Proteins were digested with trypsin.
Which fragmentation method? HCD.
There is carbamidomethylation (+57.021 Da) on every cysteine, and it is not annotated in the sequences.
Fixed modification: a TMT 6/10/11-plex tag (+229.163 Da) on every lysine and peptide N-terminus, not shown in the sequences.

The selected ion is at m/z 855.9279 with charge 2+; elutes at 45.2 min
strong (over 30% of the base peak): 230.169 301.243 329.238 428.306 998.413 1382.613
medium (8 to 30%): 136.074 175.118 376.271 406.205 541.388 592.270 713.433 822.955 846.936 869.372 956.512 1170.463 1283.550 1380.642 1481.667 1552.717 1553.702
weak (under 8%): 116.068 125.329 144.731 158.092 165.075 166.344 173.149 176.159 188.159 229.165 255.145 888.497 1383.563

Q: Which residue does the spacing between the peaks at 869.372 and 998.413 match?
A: The spacing comes out at 129.041. That corresponds to glutamate (E), residue mass 129.043.

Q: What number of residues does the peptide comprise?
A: Number of residues: 14.

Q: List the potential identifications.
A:
- VVIGDENYGEGSSR | confident

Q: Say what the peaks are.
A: imm Y = 136.07, y_1-NH3+ = 158.09, y_1+ = 175.12, intact tag = 230.17, a_1+ = 301.24, b_1+ = 329.24, y_4+ = 406.21, b_2+ = 428.31, b_3+ = 541.39, y_6+ = 592.27, b_5+ = 713.43, y_8+ = 869.37, b_7+ = 956.51, y_9+ = 998.41, y_11+ = 1170.46, y_12+ = 1283.55, y_13+ = 1382.61